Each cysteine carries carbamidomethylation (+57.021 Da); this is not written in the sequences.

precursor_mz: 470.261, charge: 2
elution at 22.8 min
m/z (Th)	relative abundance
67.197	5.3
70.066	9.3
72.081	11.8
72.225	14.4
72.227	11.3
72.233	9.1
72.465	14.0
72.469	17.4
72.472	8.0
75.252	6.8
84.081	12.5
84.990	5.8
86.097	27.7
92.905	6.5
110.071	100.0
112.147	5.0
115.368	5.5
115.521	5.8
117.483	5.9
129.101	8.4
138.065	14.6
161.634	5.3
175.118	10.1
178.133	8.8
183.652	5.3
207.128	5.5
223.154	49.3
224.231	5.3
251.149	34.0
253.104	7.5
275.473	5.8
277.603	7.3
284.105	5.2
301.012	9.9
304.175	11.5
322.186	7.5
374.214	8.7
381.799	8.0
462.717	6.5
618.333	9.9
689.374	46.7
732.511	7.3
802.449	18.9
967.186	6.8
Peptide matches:
- HLAMLAGAR (confident)
Modifications: none | Formula: C40H70N14O10S | Calculated monoisotopic mass: 938.5120 Da | Intensity explained: 54% | Measured neutral mass: 938.507 Da
Explained peaks:
ion	m/z
Imm-L/I	86.10
Imm-H	110.07
y(1)	175.12
a(2)	223.15
b(2)	251.15
b(3)-H2O	304.18
b(3)	322.19
y(4)	374.21
y(6)	618.33
y(7)	689.37
y(8)	802.45

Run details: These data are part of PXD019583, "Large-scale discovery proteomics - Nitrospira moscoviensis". Sample species: Nitrospira moscoviensis. The sample: run type: fraction series; strain: M-1; genome: NZ_CP011801.1; material: cells; medium: NOB mineral salts medium with nitrite; setting: membrane bioreactor, steady state; extract: soluble protein fraction, high pH reversed-phase fractionated; fraction: high pH fraction 6. The protein sample was treated with trypsin for digestion. MS instrument: Q Exactive.